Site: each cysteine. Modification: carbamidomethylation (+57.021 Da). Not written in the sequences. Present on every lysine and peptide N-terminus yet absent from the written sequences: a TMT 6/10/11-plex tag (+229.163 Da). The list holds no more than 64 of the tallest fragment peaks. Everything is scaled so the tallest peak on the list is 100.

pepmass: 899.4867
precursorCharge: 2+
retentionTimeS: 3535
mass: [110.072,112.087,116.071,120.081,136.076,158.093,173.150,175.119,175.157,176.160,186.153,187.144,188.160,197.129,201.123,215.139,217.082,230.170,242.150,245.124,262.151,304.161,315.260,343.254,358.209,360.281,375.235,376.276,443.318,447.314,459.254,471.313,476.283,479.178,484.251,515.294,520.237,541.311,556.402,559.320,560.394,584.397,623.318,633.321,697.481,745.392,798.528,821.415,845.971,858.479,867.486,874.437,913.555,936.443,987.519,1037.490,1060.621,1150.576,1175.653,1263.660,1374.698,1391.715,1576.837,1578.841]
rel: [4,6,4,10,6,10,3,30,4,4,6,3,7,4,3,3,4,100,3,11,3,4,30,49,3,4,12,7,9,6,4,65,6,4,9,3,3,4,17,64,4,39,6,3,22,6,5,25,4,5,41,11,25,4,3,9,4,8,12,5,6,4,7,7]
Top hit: LQIITDFDM[Oxidation]TLSR
Probability: 0.99
Modified residues: oxidation on M9; Chemical formula: C76[13C]4H133N18[15N]O25S; Calculated monoisotopic mass: 1796.9545 Da; Error: +2.4 ppm; Explained intensity: 83%; Backbone bonds with an ion: 12 of 12
Ion assignments:
* 175.12 = y1 +R
* 262.15 = y2 +S
* 375.24 = y3 +L
* 476.28 = y4 +T
* 623.32 = y5 +M[Oxidation]
* 343.25 = b1 +L
* 471.31 = b2 +Q
* 584.40 = b3 +I
* 697.48 = b4 +I
* 798.53 = b5 +T
* 913.56 = b6 +D
* 1060.62 = b7 +F
* 1175.65 = b8 +D
* 158.09 = y1-NH3
* 245.12 = y2-NH3
* 358.21 = y3-NH3
* 459.25 = y4-NH3
* 559.32 = y5-CH4SO
* 821.42 = y7-CH4SO
* 936.44 = y8-CH4SO
* 1037.49 = y9-CH4SO
* 1150.58 = y10-CH4SO
* 1263.66 = y11-CH4SO
* 1391.72 = y12-CH4SO
* 315.26 = a1
* 443.32 = a2
* 556.40 = a3
* 867.49 = p-CH4SO++
* 187.14 = int. IT-CO
* 197.13 = int. IT-H2O
* 201.12 = int. LS
* 215.14 = int. IT
* 217.08 = int. TD
* 242.15 = int. QI
* 479.18 = int. TDFD
* 112.09 = immonium R-NH3
* 120.08 = immonium F
* 230.17 = tag ion

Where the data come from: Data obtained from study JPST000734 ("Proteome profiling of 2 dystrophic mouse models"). Species of origin: Mus musculus. Sample details: strain: C57BL/6 background; material: tibialis anterior muscle; health: mixed: healthy and Duchenne muscular dystrophy models; time: 16 weeks of age; multiplexed genotypes: wild type, mdx, mdx52 (3 mice each); fraction: IEF fraction 24. Digest: trypsin. Data were collected with HCD fragmentation on Q Exactive.